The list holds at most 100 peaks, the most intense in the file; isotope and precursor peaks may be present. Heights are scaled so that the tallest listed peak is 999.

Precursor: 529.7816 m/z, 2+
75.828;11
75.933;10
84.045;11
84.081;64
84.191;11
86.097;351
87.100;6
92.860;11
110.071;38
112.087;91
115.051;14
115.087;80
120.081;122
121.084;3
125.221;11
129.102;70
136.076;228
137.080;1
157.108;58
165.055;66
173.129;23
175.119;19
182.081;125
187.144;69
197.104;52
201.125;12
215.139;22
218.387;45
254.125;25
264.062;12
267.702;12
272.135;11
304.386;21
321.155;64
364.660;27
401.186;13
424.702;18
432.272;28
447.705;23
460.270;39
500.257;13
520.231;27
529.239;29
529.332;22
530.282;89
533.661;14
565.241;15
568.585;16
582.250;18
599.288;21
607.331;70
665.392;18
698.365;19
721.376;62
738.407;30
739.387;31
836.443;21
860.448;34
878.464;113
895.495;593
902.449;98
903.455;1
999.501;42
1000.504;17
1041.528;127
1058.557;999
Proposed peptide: RGFVFGGRY
Probability: 99%
Close rivals: none
Calculated mass: 1057.5457 Da
Precursor mass error: +2.7 ppm
Matched intensity: 46%
Protein: Kelch domain-containing protein 2 (KLHDC2, Q9Y2U9)
Location: 229-237
Order not fixed by the main ion series: G2-F3
Fragment annotation: imm(R-17) at 112.09, imm(F) at 120.08, imm(F) isotope at 121.08, imm(Y) at 136.08, imm(Y) isotope at 137.08, y(1) at 182.08, b(2)-17 at 197.10, y(2)-17 at 321.16, a(4) at 432.27, b(4) at 460.27, y(5) at 599.29, b(5) at 607.33, y(6) at 698.37, b(7) at 721.38, b(8)-17 at 860.45, y(8) at 902.45, y(8) isotope at 903.46, parent at 1058.56

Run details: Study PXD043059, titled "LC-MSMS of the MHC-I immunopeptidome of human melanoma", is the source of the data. Taxonomy: Homo sapiens. These peptides were analyzed without prior protease digestion. The instrument used was orbitrap.